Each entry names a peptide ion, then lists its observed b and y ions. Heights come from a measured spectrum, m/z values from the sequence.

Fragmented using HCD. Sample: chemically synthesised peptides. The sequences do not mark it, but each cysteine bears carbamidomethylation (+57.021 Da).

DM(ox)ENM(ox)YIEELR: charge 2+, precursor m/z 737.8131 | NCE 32
175.119	30	y1+
263.070	55	b2+
288.203	58	y2+
392.112	14	b3+
417.246	39	y3+
485.239	1	y7++
506.155	11	b4+
542.261	1	y8++
546.288	100	y4+
653.191	13	b5+
659.372	70	y5+
680.300	2	y10++
816.254	3	b6+
822.436	69	y6+
969.471	17	y7+
1083.514	23	y8+
1212.557	22	y9+

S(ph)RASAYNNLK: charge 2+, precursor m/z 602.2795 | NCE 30
147.113	100	y1+
260.197	56	y2+
324.107	10	b2+
374.240	24	y3+
472.685	28	b8++
518.780	84	y9++
716.276	17	b6+
809.415	17	y7+
830.319	38	b7+
880.452	28	y8+
944.362	67	b8+
1057.446	38	b9+

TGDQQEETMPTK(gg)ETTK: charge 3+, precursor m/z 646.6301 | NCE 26
147.113	2	y1+
159.076	5	b2+
248.160	1	y2+
274.103	4	b3+
349.208	2	y3+
402.162	4	b4+
459.748	86	y7++
478.251	3	y4+
525.268	11	y8++
530.221	5	b5+
575.792	3	y9++
640.314	4	y10++
659.263	5	b6+
704.835	5	y11++
720.389	5	y5+
768.864	5	y12++
788.306	10	b7+
821.436	9	y6+
832.893	5	y13++
889.353	30	b8+
918.489	100	y7+
918.918	11	y15++
1020.394	7	b9+
1049.530	7	y8+
1150.577	4	y9+
1279.620	2	y10+

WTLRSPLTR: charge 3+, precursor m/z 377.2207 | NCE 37
175.119	100	y1+
243.655	4	y4++
276.167	25	y2+
365.222	8	y6++
389.251	18	y3+
421.764	19	y7++
472.288	44	y8++
486.303	35	y4+
557.319	1	b4+
573.336	39	y5+

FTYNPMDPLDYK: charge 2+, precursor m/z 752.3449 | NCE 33
147.113	8	y1+
249.123	30	b2+
310.176	34	y2+
412.187	3	b3+
425.203	13	y3+
441.207	7	y7++
489.734	23	y8++
526.230	7	b4+
538.287	2	y4+
546.755	3	y9++
623.282	2	b5+
635.340	100	y5+
750.367	18	y6+
881.407	11	y7+
978.460	88	y8+
1092.503	19	y9+
1255.566	11	y10+
1356.614	2	y11+

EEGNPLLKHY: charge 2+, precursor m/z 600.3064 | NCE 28
182.081	12	y1+
259.092	19	b2+
316.114	5	b3+
319.140	36	y2+
385.732	21	y6++
430.157	14	b4+
442.753	5	y7++
447.235	19	y3+
471.264	24	y8++
509.769	19	b9++
535.785	17	y9++
560.319	17	y4+
640.294	2	b6+
673.403	10	y5+
753.378	5	b7+
770.456	100	y6+
884.499	5	y7+
941.520	29	y8+

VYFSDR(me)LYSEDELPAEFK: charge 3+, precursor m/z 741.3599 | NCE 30
147.113	3	y1+
263.139	19	b2+
294.181	14	y2+
296.160	3	y5++
410.207	1	b3+
423.224	3	y3+
494.261	1	y4+
591.314	44	y5+
704.398	10	y6+
759.841	1	b12++
805.907	5	y13++
833.440	7	y7+
863.420	3	y14++
895.467	4	b7+
906.936	25	y15++
948.467	9	y8+
980.470	100	y16++
1058.531	5	b8+
1062.002	26	y17++
1077.510	4	y9+
1145.563	1	b9+
1164.542	6	y10+
1518.675	4	b12+
1631.759	1	b13+

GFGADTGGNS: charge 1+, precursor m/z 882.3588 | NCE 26
205.097	10	b2+
220.093	11	y2+
262.119	22	b3+
277.114	7	y3+
333.156	15	b4+
334.136	17	y4+
435.183	100	y5+
448.183	33	b5+
549.230	81	b6+
550.210	45	y6+
606.252	46	b7+
621.247	17	y7+
663.273	48	b8+
678.269	57	y8+
777.316	59	b9+
825.337	6	y9+